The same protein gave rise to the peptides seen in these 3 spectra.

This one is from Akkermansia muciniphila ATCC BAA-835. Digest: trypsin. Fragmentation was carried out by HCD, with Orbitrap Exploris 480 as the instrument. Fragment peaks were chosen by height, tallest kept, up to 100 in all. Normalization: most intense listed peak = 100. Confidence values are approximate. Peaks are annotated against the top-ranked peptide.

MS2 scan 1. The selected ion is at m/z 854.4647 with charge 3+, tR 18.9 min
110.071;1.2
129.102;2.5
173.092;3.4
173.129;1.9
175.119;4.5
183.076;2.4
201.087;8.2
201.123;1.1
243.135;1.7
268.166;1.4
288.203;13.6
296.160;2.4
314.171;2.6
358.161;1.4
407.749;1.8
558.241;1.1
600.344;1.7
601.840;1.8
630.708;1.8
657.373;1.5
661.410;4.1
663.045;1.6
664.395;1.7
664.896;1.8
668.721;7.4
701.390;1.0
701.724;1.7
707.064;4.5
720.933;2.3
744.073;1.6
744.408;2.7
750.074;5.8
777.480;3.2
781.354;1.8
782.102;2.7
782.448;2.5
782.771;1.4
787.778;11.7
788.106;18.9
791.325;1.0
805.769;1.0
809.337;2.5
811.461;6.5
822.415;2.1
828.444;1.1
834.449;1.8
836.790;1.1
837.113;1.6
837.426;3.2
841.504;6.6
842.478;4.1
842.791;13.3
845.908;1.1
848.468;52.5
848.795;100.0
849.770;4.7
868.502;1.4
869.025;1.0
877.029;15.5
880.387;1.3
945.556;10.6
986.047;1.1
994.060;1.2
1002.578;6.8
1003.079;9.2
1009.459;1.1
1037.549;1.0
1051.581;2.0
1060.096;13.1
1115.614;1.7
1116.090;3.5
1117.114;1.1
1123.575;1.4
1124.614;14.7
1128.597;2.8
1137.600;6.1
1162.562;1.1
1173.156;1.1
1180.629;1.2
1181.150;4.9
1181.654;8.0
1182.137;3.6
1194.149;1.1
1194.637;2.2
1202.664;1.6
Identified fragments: parent-NH3^3 (848.795); parent-H2O^3 (848.468); y19^3+i (788.106); y14^2 (877.029); y18^2 (1124.614); y2 (288.203); y17^2 (1060.096); y19^3 (787.778); y15^2 (945.556); y16^2+i (1003.079); b2 (201.087); y19^2+i (1181.654); y16^2 (1002.578); y13^2 (841.504); b19^2 (1137.600); y18^3 (750.074); y19^2 (1181.150); y1 (175.119); y18-NH3^2 (1116.090); a2 (173.092); y12^2 (777.480); b19-H2O^2 (1128.597); b3 (314.171); b7 (809.337); b2-H2O (183.076); b3-H2O (296.160); y11^2 (720.933); y17-NH3^2 (1051.581); y6^2 (407.749); y10^2+i (664.896); y10^2 (664.395); y18-H2O^2 (1115.614); int LE (243.135); y9^2 (600.344); y14-NH3^2 (868.502); int LED (358.161); b8 (880.387); y16-NH3^2 (994.060); H immonium (110.071); b20^2 (1194.149); b5 (558.241); b7-H2O (791.325)
Candidate peptides:
#1 EALEDNHAQLLKKQEQLREIR, almost certain

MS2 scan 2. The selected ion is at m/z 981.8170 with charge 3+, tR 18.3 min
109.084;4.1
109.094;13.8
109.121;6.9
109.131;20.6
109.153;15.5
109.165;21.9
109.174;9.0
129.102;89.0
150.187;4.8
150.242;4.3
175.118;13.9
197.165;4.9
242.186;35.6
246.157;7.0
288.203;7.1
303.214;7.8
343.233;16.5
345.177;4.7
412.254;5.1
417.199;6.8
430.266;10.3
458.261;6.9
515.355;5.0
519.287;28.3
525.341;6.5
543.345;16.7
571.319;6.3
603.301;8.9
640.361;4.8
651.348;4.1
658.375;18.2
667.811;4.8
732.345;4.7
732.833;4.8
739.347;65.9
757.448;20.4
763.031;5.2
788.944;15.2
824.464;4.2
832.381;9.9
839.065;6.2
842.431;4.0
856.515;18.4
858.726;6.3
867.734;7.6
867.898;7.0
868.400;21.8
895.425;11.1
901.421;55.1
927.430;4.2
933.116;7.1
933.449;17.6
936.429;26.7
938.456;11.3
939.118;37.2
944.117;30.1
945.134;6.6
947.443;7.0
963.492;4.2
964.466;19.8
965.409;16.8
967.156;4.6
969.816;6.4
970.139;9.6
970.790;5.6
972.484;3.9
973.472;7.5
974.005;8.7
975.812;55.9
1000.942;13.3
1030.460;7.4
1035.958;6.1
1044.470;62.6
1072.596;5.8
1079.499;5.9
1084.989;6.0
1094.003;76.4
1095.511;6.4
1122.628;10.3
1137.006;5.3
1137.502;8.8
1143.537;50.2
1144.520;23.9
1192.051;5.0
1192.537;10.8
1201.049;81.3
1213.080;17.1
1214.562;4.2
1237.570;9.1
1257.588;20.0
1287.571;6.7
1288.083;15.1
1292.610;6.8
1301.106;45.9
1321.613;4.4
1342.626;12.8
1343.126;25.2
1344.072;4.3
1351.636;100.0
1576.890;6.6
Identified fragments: y24^2 (1351.636); y1-H2O (129.102); y21^2 (1201.049); y19^2 (1094.003); y18^2 (1044.470); parent-H2O^3 (975.812); y24^3 (901.421); y20^2 (1143.537); y23^2 (1301.106); b2 (242.186); y25^3 (944.117); y4 (519.287); y16^2 (936.429); y24-NH3^2 (1343.126); b7 (757.448); y22^2 (1257.588); b8 (856.515); b6 (658.375); b22^2 (1213.080); b5 (543.345); b3 (343.233); y17^2 (1000.942); y24-H2O^2 (1342.626); y21-NH3^2 (1192.537); b4 (430.266); y14^2 (832.381); y10^2 (603.301); y2 (303.214); y15^2 (867.898); y23-NH3^2 (1292.610); int TSLD (417.199); b5-H2O (525.341); y18-NH3^2 (1035.958); y19-H2O^2 (1084.989); b10 (1072.596); b4-H2O (412.254); y21-H2O^2 (1192.051); a5 (515.355); y11^2 (667.811); b6-H2O (640.361); y12^2 (732.345); y16-H2O^2 (927.430)
Candidate peptides:
#1 LKTSLDVVSEHAAEEESARQEDSERK, almost certain

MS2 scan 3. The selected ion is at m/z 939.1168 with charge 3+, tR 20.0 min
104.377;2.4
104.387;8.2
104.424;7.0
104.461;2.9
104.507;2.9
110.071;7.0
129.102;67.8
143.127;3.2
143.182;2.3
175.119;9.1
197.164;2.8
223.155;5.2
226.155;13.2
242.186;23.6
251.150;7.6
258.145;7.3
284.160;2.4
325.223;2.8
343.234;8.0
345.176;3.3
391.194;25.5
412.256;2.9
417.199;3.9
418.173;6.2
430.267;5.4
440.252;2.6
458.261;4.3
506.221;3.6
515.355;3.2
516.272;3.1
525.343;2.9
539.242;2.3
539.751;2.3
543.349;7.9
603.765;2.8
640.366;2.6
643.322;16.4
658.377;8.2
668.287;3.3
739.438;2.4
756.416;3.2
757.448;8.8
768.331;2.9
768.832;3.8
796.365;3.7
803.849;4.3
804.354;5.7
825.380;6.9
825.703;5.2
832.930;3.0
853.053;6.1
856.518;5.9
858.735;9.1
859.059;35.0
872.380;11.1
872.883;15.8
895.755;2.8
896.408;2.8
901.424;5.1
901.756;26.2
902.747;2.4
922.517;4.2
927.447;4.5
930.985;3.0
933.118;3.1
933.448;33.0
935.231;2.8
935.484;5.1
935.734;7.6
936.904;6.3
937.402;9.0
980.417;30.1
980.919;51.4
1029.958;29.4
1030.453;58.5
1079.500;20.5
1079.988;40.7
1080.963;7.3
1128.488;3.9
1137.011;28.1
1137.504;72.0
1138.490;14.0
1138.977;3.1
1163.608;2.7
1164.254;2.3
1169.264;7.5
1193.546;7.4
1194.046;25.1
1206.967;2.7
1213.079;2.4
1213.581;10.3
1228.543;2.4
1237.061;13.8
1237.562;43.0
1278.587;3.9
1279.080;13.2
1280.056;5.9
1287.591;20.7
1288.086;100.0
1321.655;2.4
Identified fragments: y20^2+i (1137.504); y18^2+i (1030.453); y17^2+i (980.919); parent-NH3^3 (933.448); y17^2 (980.417); y18^2 (1029.958); y20^2 (1137.011); y3 (391.194); b2 (242.186); y23^2 (1287.591); y19^2 (1079.500); y15^2+i (872.883); y22^2 (1237.061); y23-NH3^2 (1279.080); y15^2 (872.380); y1 (175.119); y16^2+i (937.402); b7 (757.448); b6 (658.377); b3 (343.234); b5 (543.349); y21^2 (1193.546); H immonium (110.071); y16^2 (936.904); b8 (856.518); y14^2+i (804.354); b4 (430.267); y7-H2O (901.424); y14^2 (803.849); y23-H2O^2 (1278.587); int TSLD (417.199); y20-NH3^2 (1128.488); y13^2+i (768.832); y4 (506.221); y11^2 (668.287); a5 (515.355); parent-H2O^3 (933.118); y13^2 (768.331); b4-H2O (412.256); b5-H2O (525.343); y10^2 (603.765); b3-H2O (325.223); b6-H2O (640.366); y22-NH3^2 (1228.543); b7-H2O (739.438); b22^2 (1213.079); y9^2 (539.242)
Candidate peptides:
#1 LKTSLDVVSEHAAEEESARQEDSER, almost certain

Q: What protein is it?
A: Uncharacterized protein (Amuc_1485, B2UL34).

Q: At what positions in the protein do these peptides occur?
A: LKTSLDVVSEHAAEEESARQEDSER (46-70), LKTSLDVVSEHAAEEESARQEDSERK (46-71), EALEDNHAQLLKKQEQLREIR (113-133).

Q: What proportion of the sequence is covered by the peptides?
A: 47 of 334 residues, which is 14%.